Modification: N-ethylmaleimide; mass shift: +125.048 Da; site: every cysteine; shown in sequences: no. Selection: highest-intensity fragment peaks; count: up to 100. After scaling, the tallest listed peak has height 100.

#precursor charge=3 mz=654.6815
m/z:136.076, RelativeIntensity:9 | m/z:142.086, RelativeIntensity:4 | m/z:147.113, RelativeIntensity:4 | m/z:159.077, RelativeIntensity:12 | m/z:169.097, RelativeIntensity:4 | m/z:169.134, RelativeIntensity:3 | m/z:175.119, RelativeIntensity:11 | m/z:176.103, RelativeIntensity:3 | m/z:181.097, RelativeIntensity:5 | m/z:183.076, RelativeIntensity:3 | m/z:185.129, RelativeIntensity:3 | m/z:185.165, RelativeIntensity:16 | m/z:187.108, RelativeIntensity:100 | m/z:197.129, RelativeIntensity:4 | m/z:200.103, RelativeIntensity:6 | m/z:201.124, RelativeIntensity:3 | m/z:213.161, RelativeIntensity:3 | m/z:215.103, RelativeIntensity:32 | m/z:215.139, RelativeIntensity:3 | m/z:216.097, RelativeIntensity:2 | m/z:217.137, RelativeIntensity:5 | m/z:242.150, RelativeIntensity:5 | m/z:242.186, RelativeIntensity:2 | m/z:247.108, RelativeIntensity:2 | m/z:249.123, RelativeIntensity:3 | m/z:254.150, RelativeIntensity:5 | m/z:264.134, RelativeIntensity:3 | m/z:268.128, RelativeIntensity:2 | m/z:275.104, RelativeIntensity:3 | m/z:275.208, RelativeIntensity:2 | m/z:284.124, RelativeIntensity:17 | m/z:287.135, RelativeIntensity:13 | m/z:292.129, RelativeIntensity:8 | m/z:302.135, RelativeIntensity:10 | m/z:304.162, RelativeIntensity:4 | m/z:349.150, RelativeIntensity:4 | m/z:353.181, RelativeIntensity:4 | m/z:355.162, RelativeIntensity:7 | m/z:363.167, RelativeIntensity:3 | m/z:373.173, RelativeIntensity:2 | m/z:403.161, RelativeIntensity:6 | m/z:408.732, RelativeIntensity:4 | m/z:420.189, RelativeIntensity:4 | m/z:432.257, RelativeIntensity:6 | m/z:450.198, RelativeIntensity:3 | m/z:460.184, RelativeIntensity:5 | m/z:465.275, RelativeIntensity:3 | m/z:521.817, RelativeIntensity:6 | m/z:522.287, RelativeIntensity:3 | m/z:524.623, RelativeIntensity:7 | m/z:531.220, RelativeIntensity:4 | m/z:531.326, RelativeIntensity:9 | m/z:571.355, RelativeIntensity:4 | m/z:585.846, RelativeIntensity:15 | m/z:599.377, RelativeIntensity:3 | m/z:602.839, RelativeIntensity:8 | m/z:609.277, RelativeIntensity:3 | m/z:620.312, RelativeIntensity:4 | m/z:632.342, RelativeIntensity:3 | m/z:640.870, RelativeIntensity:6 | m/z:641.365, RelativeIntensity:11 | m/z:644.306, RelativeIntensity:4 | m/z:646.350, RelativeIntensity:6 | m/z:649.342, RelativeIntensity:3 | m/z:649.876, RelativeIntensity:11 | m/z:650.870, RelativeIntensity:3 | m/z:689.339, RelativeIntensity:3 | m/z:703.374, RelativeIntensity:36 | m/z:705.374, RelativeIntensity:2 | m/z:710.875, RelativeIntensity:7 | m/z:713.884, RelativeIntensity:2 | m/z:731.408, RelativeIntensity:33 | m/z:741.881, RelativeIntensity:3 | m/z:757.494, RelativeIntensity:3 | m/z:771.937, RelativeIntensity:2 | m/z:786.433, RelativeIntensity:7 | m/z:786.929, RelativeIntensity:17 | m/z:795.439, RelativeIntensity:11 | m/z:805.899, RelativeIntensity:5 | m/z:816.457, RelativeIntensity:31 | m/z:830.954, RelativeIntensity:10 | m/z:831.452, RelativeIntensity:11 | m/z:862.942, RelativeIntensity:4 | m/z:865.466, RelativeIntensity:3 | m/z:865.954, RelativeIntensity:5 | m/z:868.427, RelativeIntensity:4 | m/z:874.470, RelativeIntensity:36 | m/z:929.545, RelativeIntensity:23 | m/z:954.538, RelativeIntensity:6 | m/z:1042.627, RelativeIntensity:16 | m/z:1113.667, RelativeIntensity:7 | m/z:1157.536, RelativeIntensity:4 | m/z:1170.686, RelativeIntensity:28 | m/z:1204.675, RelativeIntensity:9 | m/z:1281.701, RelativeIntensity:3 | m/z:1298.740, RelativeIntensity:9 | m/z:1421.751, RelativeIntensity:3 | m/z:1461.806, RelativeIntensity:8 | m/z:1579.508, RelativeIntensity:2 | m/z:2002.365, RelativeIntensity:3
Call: DVSAQYQGALLLGDVKER
Confidence: 99%
Chemical formula: C85H140N24O29
Calculated monoisotopic mass: 1961.0218 Da
Protein match: Coatomer subunit alpha (alphaCOP, O77285)
Protein positions: 727-744
Taxon: Drosophila melanogaster
Measured neutral mass: 1961.023 Da
Peak annotations:
- 136.076: immonium Y
- 159.077: internal SA
- 175.119: y1
- 185.129: internal AL
- 187.108: a2
- 200.103: internal AQ
- 215.103: b2
- 242.150: internal GAL
- 264.134: internal QY-CO
- 284.124: b3-H2O
- 287.135: y2-NH3
- 292.129: internal QY
- 302.135: b3
- 304.162: y2
- 349.150: internal YQG
- 355.162: b4-H2O
- 363.167: internal AQY
- 373.173: b4
- 408.732: y7++
- 420.189: internal QYQ
- 432.257: y3
- 450.198: internal SAQY
- 465.275: y8++
- 521.817: y9++
- 531.326: y4
- 585.846: y11++
- 640.870: y12-H2O++
- 641.365: y12-NH3++
- 646.350: y5
- 649.876: y12++
- 703.374: y6
- 731.408: y13++
- 786.433: y14-H2O++
- 786.929: y14-NH3++
- 795.439: y14++
- 816.457: y7
- 830.954: y15++
- 831.452: y15++ isotope
- 865.466: y16-H2O++
- 865.954: y16-NH3++
- 874.470: y16++
- 929.545: y8
- 1042.627: y9
- 1113.667: y10
- 1170.686: y11
- 1298.740: y12
- 1461.806: y13

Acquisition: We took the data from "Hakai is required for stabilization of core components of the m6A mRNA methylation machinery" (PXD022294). organism=Drosophila melanogaster. Recorded for this sample: strain: S2R+; material: cells; genotype: control knockdown (lacZ dsRNA). Enzyme used for proteolysis: trypsin. Data were collected with HCD fragmentation on Q Exactive Plus.